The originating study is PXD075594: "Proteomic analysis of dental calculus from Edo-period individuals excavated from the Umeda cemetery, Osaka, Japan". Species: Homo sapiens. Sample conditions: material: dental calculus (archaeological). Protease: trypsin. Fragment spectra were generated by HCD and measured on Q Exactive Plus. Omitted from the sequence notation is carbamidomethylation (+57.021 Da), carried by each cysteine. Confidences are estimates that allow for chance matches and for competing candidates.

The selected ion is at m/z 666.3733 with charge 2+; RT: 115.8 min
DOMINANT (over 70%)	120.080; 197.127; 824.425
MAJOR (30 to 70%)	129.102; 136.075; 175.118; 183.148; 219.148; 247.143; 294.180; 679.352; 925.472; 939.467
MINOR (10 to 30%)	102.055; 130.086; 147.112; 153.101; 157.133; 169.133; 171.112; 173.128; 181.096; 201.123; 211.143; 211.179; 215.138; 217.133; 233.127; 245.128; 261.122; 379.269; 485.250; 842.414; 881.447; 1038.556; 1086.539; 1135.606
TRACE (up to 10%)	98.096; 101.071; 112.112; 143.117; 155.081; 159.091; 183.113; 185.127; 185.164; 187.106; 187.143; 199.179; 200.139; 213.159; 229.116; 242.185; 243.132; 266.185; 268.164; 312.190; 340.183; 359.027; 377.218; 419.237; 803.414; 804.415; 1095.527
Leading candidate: (+26.02)-IGPITPLEFYR
Assignment confidence: very likely
PTMs: an acetaldehyde adduct on the N-terminus
Explained intensity: 52%
Bond coverage: 6 of 10
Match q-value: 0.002
Source protein: Bleomycin hydrolase (BLMH, Q13867)
Labelled peaks: 175.118 y1, 485.250 y3, 824.425 y6, 925.472 y7, 1038.556 y8, 1135.606 y9, 197.127 b2, 294.180 b3, 112.112 a1, 169.133 a2, 266.185 a3, 155.081 GP internal, 183.148 PI-CO internal, 187.143 IT-CO internal, 211.143 PI internal, 215.138 IT internal, 243.132 LE internal, 268.164 GPI internal, 312.190 PIT internal, 340.183 PLE internal, 102.055 imm. E, 120.080 imm. F, 136.075 imm. Y